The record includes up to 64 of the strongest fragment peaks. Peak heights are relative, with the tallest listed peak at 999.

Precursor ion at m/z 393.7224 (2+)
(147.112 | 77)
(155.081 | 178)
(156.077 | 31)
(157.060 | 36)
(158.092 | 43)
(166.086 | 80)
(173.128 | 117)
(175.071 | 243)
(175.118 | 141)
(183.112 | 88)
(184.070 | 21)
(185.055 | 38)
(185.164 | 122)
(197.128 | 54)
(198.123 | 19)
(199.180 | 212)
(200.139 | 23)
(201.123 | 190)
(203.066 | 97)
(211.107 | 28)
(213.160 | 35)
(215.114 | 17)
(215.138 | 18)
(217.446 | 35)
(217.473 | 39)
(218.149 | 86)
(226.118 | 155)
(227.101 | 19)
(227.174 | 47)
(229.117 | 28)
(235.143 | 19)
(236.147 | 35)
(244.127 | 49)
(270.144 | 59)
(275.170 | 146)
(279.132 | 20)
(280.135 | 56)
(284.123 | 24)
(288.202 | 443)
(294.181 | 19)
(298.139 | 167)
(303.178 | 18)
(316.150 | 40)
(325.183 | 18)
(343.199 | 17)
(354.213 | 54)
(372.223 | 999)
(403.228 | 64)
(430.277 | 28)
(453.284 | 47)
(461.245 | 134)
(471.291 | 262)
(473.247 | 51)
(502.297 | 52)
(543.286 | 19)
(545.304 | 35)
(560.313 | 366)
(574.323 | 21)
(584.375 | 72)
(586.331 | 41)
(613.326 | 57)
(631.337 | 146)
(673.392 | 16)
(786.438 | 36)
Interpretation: DSLVPGAK [very high]
Molecular formula: C34H59N9O12
Calculated monoisotopic mass: 785.4283 Da
Error: +2.4 ppm
Bond coverage: 6 of 7
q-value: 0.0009
Protein match: Protein AHNAK2 (AHNAK2, Q8IVF2)
Residues: 4719-4726
Measured neutral mass: 785.430 Da
Order taken from the database: D1-S2
Assigned peaks: y1 = 147.112, y2 = 218.149, y3 = 275.170, y4 = 372.223, y5 = 471.291, y5++ = 236.147, y6 = 584.375, b2 = 203.066, b3 = 316.150, y2-H2O = 200.139, y2-NH3 = 201.123, y4-H2O = 354.213, b2-H2O = 185.055, b3-H2O = 298.139, a2 = 175.071, p = 786.438, internal-PG = 155.081, internal-LV-CO = 185.164, internal-VP = 197.128, internal-LV = 213.160, internal-PGA = 226.118, internal-VPGA = 325.183

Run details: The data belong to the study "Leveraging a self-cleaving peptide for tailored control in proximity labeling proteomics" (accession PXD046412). The origin of the sample is Homo sapiens. Recorded for this sample: material: cells; extract: streptavidin pull-down of biotinylated proteins. Proteins were cut into peptides with trypsin. Data acquired on Q Exactive HF. Note that fragments of known charge are reported as if singly charged.